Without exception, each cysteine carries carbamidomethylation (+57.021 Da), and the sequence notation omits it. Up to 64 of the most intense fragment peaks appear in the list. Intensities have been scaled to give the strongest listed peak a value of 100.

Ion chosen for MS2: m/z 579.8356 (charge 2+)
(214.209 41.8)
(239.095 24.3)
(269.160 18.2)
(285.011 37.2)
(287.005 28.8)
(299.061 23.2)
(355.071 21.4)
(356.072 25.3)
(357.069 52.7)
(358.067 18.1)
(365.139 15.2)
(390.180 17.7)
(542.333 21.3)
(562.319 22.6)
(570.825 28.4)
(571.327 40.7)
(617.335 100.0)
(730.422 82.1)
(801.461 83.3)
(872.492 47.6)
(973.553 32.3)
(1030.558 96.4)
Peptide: KGTAALGK[Lactyl]ANR
Chance of being right: 0.85
Other candidates: anything else, probability 0.15
Modifications: lactylation on K8 | Elemental formula: C48H87N17O16 | Precursor error: +4.3 ppm | Matched intensity: 63% | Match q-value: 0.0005 | Source protein: DNA polymerase delta subunit 3 (POLD3, Q15054) | Protein positions: 445-455 | Organism: Homo sapiens | Measured neutral mass: 1157.657 Da | Residues the ladder does not order: G7-R11
Assignments:
  617.34 y5
  730.42 y6 +L
  801.46 y7 +A
  872.49 y8 +A
  973.55 y9 +T
  1030.56 y10 +G
  542.33 b6
  269.16 b3-H2O
  570.83 parent-H2O²⁺
  571.33 parent-NH3²⁺

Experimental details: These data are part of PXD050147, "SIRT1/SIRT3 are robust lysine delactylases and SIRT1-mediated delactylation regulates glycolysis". This one is from Homo sapiens. Recorded for this sample: strain: HepG2; material: cells; health: hepatoblastoma; genotype: wild type; extract: lysine lactylation peptide enrichment (pan anti-Kla). Proteolytic enzyme: trypsin. Instrument and fragmentation method: Q Exactive HF, HCD.